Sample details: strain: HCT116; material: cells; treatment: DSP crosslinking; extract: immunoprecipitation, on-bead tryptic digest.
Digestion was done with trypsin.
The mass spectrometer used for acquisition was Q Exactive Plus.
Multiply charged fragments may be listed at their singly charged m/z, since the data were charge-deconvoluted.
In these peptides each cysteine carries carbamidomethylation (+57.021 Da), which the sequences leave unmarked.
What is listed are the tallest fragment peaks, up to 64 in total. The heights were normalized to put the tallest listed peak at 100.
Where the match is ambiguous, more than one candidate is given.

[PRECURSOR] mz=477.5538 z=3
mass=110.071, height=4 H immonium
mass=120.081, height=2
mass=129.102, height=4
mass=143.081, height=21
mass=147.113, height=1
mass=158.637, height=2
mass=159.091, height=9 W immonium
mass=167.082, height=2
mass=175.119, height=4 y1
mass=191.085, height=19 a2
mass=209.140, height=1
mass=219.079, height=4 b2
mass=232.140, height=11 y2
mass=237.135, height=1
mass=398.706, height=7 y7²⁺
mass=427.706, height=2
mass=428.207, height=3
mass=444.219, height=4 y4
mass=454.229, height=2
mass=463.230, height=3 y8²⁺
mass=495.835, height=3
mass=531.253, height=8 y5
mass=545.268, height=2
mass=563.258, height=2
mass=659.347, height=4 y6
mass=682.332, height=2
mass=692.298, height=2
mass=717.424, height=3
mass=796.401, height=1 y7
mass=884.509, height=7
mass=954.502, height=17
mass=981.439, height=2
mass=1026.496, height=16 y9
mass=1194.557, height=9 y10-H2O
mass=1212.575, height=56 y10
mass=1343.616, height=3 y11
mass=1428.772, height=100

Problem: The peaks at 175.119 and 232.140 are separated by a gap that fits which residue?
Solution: Observed 57.021, residue mass 57.021, matched to glycine (G).

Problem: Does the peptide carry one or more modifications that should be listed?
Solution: None to report.

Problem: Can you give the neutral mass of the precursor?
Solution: A neutral mass of 1429.640 Da follows from (m/z − 1.00728) × 3.

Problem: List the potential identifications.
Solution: SMWTEHKSPDGR
Posterior probability: 0.99

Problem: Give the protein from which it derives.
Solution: Pre-mRNA-processing factor 40 homolog A (PRPF40A, O75400), residues 144 to 155.